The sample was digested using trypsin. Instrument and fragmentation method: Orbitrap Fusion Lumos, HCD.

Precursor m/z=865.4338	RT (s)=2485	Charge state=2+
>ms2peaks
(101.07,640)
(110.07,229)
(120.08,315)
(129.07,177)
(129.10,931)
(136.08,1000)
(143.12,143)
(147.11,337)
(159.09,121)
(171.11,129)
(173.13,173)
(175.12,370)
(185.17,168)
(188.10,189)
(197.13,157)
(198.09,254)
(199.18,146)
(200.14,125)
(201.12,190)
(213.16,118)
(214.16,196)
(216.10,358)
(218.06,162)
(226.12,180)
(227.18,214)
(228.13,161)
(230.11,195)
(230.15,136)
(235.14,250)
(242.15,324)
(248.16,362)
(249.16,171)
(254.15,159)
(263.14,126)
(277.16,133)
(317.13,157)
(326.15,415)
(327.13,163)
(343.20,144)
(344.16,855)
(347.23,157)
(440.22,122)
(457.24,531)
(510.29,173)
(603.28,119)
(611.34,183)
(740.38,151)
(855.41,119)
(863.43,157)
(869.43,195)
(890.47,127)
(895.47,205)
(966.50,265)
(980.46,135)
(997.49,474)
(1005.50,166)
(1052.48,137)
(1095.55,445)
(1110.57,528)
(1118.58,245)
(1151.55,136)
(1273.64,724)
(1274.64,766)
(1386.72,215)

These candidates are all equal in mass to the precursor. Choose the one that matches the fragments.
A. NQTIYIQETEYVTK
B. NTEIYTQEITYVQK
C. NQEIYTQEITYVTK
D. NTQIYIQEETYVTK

D, i.e. NTQIYIQEETYVTK.

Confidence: almost certain
Annotation:
ion	m/z
Q immonium	101.07
y1-H2O	129.10
Y immonium	136.08
y1	147.11
internal VT-CO	173.13
a2	188.10
b2-H2O	198.09
internal VT	201.12
internal QI-CO	214.16
b2	216.10
internal TQ	230.11
y2-H2O	230.15
internal YV-CO	235.14
internal QI	242.15
y2	248.16
internal IY-CO	249.16
internal YV	263.14
internal IY	277.16
b3-H2O	326.15
b3-NH3	327.13
internal TQI	343.20
b3	344.16
y3	347.23
b4-NH3	440.22
b4	457.24
y4	510.29
b5-NH3	603.28
y5	611.34
y6	740.38
y7	869.43
y8-NH3	980.46
y8	997.49
y9	1110.57
y10	1273.64
y10 M+1	1274.64
y11	1386.72